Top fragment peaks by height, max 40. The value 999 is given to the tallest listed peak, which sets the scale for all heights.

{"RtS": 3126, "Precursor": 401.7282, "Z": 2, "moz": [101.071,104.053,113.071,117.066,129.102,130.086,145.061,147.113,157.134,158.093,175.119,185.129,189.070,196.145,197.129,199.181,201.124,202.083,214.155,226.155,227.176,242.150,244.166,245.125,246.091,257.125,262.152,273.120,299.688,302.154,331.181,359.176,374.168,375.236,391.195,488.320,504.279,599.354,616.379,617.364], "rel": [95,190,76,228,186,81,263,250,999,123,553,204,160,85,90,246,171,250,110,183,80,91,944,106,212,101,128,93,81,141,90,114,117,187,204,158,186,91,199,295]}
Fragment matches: 147.113 [y1], 244.166 [y2], 145.061 [b2], 202.083 [b3], 129.102 [y1-H2O], 130.086 [y1-NH3], 226.155 [y2-H2O], 117.066 [a2], 246.091 [int. GGM], 302.154 [int. GML], 359.176 [int. GGML], 104.053 [immonium M]
Candidates, best first:
  SGGMLIPK (high)
Calculated monoisotopic mass: 801.4419 Da; Explained intensity: 37%; Bonds covered: 4 of 7; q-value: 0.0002; Protein: UDP-N-acetylglucosamine 4,6-dehydratase (pseB, D5RFG3); Position in protein: 300-307; Organism: Fusobacterium nucleatum; Order taken from the database: S1-G2, M4-I6

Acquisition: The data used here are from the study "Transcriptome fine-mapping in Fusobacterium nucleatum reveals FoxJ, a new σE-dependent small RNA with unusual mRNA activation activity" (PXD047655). The biological material was derived from Fusobacterium nucleatum subsp. nucleatum ATCC 23726. Sample conditions: strain: ATCC 23726; material: cells; genome: NZ_CP028109.1. Digestion of the proteins employed trypsin. Which instrument and fragmentation? Orbitrap Fusion and HCD.